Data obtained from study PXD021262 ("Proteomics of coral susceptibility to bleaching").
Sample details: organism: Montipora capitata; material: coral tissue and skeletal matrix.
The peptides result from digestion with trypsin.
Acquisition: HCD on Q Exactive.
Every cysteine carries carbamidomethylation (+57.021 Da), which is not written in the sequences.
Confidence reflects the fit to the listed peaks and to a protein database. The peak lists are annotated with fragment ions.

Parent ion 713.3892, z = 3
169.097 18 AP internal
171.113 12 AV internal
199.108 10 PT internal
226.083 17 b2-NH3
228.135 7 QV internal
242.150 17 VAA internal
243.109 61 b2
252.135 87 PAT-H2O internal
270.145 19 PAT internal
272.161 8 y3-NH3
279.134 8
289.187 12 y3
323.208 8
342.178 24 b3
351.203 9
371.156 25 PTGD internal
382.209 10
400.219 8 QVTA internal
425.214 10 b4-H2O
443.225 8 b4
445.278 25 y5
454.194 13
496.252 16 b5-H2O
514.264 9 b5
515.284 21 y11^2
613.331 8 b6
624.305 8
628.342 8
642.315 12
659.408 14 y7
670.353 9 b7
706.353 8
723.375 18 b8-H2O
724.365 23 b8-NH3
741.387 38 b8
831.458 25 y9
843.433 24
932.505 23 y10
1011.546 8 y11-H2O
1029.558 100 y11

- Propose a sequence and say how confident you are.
  1. NQVTAVGAPATVPTGDTIGVAAK [high]

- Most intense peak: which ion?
  The ion y11 accounts for m/z 1029.558: the last 11 residues (PTGDTIGVAAK), charge 1+.